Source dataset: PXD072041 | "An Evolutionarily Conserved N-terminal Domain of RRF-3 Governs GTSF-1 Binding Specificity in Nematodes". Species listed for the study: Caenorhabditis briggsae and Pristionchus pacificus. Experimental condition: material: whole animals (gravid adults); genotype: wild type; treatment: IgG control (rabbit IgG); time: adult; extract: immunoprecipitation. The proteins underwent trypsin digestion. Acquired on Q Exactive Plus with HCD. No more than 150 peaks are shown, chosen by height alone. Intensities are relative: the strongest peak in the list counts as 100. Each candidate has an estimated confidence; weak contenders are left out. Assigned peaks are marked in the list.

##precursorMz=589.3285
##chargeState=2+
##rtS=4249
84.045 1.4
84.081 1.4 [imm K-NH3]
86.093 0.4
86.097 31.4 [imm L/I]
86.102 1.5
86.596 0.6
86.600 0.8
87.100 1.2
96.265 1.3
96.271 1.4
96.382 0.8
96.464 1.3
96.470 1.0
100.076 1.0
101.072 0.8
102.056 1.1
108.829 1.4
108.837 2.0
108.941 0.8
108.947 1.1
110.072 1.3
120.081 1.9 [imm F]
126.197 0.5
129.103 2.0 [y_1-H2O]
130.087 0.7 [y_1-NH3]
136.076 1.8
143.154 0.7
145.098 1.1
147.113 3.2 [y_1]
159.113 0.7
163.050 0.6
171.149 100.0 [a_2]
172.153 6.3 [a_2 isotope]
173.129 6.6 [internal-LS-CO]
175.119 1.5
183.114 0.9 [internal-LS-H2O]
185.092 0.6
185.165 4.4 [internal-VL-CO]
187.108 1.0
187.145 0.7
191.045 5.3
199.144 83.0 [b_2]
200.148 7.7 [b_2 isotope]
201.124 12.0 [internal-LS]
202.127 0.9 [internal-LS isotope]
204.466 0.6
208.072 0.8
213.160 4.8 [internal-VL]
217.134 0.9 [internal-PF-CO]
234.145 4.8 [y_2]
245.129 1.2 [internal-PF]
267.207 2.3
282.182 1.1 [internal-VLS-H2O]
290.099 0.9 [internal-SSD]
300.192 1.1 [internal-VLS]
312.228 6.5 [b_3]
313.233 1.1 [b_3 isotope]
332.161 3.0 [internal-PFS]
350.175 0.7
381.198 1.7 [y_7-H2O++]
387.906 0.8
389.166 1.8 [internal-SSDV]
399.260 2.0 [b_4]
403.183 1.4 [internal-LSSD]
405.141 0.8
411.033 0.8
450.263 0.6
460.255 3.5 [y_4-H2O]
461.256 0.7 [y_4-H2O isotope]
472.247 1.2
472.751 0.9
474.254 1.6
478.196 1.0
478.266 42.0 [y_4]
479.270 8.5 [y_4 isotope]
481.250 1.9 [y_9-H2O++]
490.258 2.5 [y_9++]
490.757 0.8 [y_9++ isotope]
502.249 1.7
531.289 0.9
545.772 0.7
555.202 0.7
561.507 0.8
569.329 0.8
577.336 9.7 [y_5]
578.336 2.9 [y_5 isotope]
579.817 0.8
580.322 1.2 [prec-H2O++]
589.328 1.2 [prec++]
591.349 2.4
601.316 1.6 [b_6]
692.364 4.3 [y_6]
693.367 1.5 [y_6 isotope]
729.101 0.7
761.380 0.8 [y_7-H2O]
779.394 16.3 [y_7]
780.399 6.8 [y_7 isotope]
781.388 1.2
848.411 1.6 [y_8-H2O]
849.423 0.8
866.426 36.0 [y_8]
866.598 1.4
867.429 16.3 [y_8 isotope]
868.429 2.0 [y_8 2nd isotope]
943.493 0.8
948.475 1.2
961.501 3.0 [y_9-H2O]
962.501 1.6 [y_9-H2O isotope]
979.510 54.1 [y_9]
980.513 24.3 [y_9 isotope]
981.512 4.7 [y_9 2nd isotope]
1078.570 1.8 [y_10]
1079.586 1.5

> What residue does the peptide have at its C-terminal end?
Lysine, i.e. K.

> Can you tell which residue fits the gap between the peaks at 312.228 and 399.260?
That is a gap of 87.032, so it matches serine (S) (residue mass 87.032).

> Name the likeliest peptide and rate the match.
VVLSSDVPFSK
Certainty: 99%

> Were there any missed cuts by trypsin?
None were missed.

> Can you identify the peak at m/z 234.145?
The peak at m/z 234.145 is y_2: the last 2 residues (SK), charge 1+.